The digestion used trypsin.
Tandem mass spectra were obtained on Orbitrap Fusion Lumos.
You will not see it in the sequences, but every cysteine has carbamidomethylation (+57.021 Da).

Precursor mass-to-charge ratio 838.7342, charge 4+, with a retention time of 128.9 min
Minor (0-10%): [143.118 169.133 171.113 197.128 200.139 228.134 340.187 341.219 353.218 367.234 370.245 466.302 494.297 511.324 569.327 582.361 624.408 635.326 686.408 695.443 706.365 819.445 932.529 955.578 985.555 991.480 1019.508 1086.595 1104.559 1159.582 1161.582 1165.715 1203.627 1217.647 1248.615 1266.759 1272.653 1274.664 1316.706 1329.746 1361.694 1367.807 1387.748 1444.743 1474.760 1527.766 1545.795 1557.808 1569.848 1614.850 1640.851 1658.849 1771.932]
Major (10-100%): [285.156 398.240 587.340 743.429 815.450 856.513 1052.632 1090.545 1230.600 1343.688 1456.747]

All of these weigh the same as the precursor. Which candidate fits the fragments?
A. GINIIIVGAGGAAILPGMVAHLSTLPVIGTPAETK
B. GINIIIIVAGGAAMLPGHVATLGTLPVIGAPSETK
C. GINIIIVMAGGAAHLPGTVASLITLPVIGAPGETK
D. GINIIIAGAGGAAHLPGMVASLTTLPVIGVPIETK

Option D, GINIIIAGAGGAAHLPGMVASLTTLPVIGVPIETK. Matched b and y ion counts: 7 for A, 6 for B, 6 for C and 17 for D.

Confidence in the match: very high, 99%
Fragment ions:
| m/z | ion |
|---|---|
| 1052.632 | y10 |
| 587.340 | y5 |
| 285.156 | b3 |
| 743.429 | y7 |
| 856.513 | y8 |
| 398.240 | b4 |
| 511.324 | b5 |
| 466.302 | internal PVIGV |
| 370.245 | a4 |
| 197.128 | internal PV |
| 1165.715 | y11 |
| 1367.807 | y13 |
| 169.133 | internal PV-CO |
| 955.578 | y9 |
| 1266.759 | y12 |
| 143.118 | a2 |
| 200.139 | internal IN-CO |
| 367.234 | internal PVIG |
| 171.113 | b2 |
| 985.555 | y31(3+) |
| 1329.746 | b15 |
| 228.134 | internal IN |
| 341.219 | internal INI |
| 695.443 | b7 |
| 569.327 | y5-H2O |
| 624.408 | b6 |
| 494.297 | b5-NH3 |
| 686.408 | y6 |
| 340.187 | internal PIE |